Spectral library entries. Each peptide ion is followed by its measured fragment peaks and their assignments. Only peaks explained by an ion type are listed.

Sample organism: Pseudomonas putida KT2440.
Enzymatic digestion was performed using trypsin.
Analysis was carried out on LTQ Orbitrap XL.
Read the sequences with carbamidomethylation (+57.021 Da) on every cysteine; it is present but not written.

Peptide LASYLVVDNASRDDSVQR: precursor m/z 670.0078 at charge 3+
157.133 36 a_2
175.119 6 y_1
185.128 42 b_2
489.281 13 y_4
574.277 33 y_10^2
681.322 59 y_12^2
730.858 100 y_13^2
787.402 71 y_14^2
868.932 15 y_15^2
912.448 94 y_16^2
947.965 21 y_17^2
Confidence in the match: confident, 99%

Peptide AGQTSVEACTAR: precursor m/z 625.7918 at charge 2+
101.071 71 a_2
129.065 11 b_2
133.043 44 Imm-C(cam)
175.118 100 y_1
578.269 25 y_5
616.794 56 p-18^2
707.313 93 y_6
806.378 23 y_7
893.408 76 y_8
994.463 65 y_9
Confidence in the match: confident, 99%

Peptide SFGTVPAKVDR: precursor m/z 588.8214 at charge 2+
120.081 2 Imm-F
175.119 21 y_1
207.112 52 a_2
235.107 18 b_2
292.128 6 b_3
343.203 22 y_6^2
375.166 23 b_4-18
393.177 8 b_4
471.772 13 y_9^2
474.232 6 b_5-18
685.396 100 y_6
784.463 7 y_7
942.536 23 y_9
Confidence in the match: confident, 99%

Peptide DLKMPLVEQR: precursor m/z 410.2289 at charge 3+
86.097 81 Imm-L/I
104.054 7 Imm-M
175.119 34 y_1
201.123 30 a_2
266.149 3 y_4^2
286.151 8 y_2-17
303.177 72 y_2
357.215 7 b_3
414.209 17 y_3-18
432.219 92 y_3
488.254 65 b_4
531.287 100 y_4
585.305 30 b_5
698.388 25 b_6
741.424 4 y_6
Confidence in the match: confident, 99%